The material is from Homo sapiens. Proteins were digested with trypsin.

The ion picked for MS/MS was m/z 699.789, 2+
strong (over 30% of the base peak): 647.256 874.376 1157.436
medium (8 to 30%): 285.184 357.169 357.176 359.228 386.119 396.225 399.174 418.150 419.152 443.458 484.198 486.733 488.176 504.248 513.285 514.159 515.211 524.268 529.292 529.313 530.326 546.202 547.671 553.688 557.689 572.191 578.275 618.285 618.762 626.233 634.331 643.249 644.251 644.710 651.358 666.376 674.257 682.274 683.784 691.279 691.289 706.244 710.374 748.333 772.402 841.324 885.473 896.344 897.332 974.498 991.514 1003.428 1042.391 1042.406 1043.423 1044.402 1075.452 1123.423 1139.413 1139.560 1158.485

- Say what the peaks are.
  418.150 y2 | 1042.406 y7 | 1157.436 y8 | 643.249 y9++ | 357.176 b3 | 504.248 b4 | 618.285 b5 | 1139.413 y8-H2O | 691.279 prec-NH3++

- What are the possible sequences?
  {"IQDFNDTFY(ph)R": "98%"}

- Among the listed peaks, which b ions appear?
  b3, b4 and b5.